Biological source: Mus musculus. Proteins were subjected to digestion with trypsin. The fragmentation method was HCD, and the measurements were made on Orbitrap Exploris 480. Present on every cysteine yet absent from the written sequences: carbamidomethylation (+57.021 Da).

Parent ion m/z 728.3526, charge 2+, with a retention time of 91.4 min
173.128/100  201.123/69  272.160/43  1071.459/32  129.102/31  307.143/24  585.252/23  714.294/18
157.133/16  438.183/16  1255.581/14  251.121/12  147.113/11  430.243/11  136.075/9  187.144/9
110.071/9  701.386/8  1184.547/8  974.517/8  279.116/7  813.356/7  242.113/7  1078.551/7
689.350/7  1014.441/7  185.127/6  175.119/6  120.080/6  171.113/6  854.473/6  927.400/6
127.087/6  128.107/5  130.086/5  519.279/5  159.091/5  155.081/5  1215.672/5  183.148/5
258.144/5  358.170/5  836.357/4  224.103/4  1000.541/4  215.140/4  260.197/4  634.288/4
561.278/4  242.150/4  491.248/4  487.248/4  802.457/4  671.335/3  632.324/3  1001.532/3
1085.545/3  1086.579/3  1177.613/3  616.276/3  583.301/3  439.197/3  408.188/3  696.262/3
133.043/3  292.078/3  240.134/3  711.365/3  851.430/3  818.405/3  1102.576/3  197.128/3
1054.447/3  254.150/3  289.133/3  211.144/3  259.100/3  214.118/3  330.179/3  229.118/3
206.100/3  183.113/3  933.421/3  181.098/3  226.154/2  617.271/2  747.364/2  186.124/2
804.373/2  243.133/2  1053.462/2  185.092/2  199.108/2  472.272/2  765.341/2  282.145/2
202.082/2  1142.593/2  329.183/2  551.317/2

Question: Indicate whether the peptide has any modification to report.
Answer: Modifications to report: none.

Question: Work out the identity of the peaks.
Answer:
120.080 imm. F
129.102 y1-H2O
130.086 y1-NH3
133.043 imm. C(cam)
147.113 y1
157.133 int AL-CO
171.113 int VA
173.128 a2
183.113 b2-H2O
185.127 int AL
186.124 int NV-CO
201.123 b2
202.082 int SN
214.118 int NV
229.118 int VE
240.134 int LGS-H2O
242.150 int ALG
251.121 int FM-CO
254.150 b3-H2O
258.144 int LGS
272.160 b3
279.116 int FM
289.133 y2-H2O
292.078 int MC
307.143 y2
329.183 int ALGS
358.170 int GSNV
438.183 y3
585.252 y4
714.294 y5
813.356 y6
927.400 y7
1014.441 y8
1071.459 y9
1184.547 y10
1255.581 y11

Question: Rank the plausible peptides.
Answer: {"TVALGSNVEFMCK": 0.99}
Probably mixed in: KPLPDHVSIVEPKDEILPTTPISEQK, 4+, precursor 728.40. Ions: b2 226.154, y4 491.248, b5 551.317, y6 701.386, b11 1215.672